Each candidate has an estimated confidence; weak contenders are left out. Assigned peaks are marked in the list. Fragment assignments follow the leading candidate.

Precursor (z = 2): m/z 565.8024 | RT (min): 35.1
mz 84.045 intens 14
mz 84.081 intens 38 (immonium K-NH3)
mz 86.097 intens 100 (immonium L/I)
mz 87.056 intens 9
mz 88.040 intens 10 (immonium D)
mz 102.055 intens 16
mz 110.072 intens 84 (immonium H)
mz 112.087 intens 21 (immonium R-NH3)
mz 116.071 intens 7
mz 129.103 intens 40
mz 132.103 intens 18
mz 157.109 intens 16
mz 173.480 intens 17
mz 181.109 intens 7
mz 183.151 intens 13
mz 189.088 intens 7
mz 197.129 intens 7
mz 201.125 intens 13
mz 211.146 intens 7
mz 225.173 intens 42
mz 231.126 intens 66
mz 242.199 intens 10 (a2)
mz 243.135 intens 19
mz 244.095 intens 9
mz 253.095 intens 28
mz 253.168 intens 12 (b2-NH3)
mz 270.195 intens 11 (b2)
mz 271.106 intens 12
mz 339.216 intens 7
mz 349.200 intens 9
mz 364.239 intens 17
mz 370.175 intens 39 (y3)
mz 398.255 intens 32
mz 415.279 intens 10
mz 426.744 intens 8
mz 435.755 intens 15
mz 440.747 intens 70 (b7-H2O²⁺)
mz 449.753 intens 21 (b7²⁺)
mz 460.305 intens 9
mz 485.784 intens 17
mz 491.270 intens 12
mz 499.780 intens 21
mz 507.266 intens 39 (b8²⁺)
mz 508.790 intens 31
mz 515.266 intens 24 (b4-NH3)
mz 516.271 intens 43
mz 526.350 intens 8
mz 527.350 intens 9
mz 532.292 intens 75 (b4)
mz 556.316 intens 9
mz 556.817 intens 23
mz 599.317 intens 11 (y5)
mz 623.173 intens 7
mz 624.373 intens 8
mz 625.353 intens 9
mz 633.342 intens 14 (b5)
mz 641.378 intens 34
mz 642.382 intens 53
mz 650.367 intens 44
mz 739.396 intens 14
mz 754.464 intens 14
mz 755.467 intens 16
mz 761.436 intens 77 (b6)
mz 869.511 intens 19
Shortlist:
- RLFDTKHDV (0.99)
Modifications: none
Molecular formula: C50H79N15O15
Precursor mass error: +2.0 ppm
Explained intensity: 43%
Protein's organism: Homo sapiens
Residues whose order the peaks leave open: R1-L2, F3-D4

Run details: Sampled organism(s): Homo sapiens. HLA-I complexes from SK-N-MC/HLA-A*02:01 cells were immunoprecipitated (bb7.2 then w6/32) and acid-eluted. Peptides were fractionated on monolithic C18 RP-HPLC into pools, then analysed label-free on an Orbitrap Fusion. Sample conditions: run type: fraction series; strain: SK-N-MC expressing HLA-A*02:01; material: cells; health: Ewing sarcoma; treatment: interferon gamma; dose: 100 IU/mL; time: 24 h; extract: HLA class I peptides (bb7.2 immunoprecipitation); fraction: 5. No protease digestion was performed before the peptides were measured. Acquisition: HCD on Orbitrap Fusion.